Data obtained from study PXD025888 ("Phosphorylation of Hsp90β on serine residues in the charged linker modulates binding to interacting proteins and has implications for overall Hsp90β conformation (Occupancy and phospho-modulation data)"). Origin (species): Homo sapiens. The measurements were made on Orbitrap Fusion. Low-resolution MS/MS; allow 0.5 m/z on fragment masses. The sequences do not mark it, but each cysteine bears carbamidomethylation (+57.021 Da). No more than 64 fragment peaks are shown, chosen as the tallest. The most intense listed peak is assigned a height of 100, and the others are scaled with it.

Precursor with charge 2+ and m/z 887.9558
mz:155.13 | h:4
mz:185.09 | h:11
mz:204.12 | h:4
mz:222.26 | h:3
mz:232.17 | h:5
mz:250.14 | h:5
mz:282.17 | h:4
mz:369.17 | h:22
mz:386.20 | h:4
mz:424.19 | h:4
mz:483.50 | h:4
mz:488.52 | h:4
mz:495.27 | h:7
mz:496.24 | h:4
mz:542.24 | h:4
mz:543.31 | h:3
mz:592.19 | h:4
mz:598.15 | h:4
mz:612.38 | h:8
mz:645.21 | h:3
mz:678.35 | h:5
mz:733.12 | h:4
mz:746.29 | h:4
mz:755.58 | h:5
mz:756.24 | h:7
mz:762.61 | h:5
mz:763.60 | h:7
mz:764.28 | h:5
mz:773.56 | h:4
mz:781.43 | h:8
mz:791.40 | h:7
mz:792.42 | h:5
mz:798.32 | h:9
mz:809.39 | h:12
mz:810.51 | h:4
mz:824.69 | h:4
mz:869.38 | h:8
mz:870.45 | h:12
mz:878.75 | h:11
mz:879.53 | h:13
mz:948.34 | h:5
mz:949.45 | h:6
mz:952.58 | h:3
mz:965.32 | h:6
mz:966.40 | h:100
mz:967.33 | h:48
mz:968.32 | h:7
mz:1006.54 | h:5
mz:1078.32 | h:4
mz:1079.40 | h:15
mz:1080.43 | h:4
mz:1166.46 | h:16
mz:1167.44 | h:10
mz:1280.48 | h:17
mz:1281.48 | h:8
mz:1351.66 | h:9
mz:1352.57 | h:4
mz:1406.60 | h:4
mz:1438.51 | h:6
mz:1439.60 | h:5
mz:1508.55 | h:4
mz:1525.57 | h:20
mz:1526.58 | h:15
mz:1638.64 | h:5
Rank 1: K(+8)LSSANSLPAGEQDSPR(+10)
Confidence: 0.99
Modifications: a heavy SILAC label on K1 and a heavy SILAC label on R17
Error: -0.3 ppm
Matched intensity: 76%
Neutral mass: 1773.897 Da
Explained peaks: y1 at 185.09; y2 at 282.17; y3 at 369.17; y5 at 612.38; y7 at 798.32; y8 at 869.38; y9 at 966.40; y10 at 1079.40; y11 at 1166.46; y12 at 1280.48; y13 at 1351.66; y14 at 1438.51; y15 at 1525.57; y16 at 1638.64; b2 at 250.14; b4 at 424.19; b5 at 495.27; b8 at 809.39; b14 at 1406.60; y9-H2O at 948.34; y15-NH3 at 1508.55; b2-H2O at 232.17; b6-NH3 at 592.19; b7-H2O at 678.35; b8-H2O at 791.40; a2 at 222.26; a8 at 781.43; a11 at 1006.54; parent-H2O++ at 878.75; b8 isotope at 810.51; y9 isotope at 967.33; y10 isotope at 1080.43; y11 isotope at 1167.44; y12 isotope at 1281.48; y13 isotope at 1352.57; y14 isotope at 1439.60; y15 isotope at 1526.58